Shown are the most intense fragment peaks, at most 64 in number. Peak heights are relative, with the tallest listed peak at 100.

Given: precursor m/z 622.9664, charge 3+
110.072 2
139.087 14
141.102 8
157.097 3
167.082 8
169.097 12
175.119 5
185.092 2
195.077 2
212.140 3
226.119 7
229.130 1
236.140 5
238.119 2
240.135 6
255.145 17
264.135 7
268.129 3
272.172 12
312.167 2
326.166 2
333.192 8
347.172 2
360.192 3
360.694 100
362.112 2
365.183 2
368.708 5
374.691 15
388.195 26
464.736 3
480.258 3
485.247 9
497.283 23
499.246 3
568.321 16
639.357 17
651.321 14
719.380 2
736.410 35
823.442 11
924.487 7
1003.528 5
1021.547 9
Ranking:
#1 [iTRAQ4plex]-ENPPS[Phospho]PPTSPAAPQPR (prob. 0.99)
Calculated mass: 1865.8795 Da
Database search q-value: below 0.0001
Protein's organism: Mus musculus
Measured neutral mass: 1865.877 Da
Identified fragments:
internal PA-CO: 141.102
internal SP-CO: 157.097
internal SP-H2O: 167.082
internal PA: 169.097
y1: 175.119
internal SP: 185.092
internal PQ: 226.119
internal PAA: 240.135
y2-NH3: 255.145
y2: 272.172
y7-NH3++: 360.192
internal PPS[Phospho]: 362.112
y7++: 368.708
b2: 388.195
y4-NH3: 480.258
b3: 485.247
y4: 497.283
y5: 568.321
y6: 639.357
b5-H3PO4: 651.321
y7-NH3: 719.380
y7: 736.410
y8: 823.442
y9: 924.487
y10-H2O: 1003.528
y10: 1021.547

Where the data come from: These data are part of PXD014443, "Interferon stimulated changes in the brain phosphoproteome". Species of origin: Mus musculus. Cleaved with trypsin. The mass spectrometer was Q Exactive.